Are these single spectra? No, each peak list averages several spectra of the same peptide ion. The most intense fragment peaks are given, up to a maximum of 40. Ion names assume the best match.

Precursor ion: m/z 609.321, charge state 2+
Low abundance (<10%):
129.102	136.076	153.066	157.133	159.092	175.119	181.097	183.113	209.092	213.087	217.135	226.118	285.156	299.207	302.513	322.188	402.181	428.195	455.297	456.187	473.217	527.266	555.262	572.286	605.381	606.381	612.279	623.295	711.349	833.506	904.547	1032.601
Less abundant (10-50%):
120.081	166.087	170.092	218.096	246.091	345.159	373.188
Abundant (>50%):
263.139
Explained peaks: 120.081 is imm(F), 166.087 is y1, 218.096 is a2, 226.118 is QP internal, 246.091 is b2, 263.139 is y2, 285.156 is GVQ internal, 345.159 is b3, 373.188 is y3-H2O, 402.181 is b4, 456.187 is b5-NH3, 473.217 is b5, 555.262 is b6-NH3, 572.286 is b6, 711.349 is b8-NH3
Shortlist:
  NMVGAVVGVQPF (firm)
Intensity explained: 64%; Cleavages seen: 7 of 11; Organism: Escherichia coli

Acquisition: The analysed material came from Escherichia coli. The fragments were produced by HCD.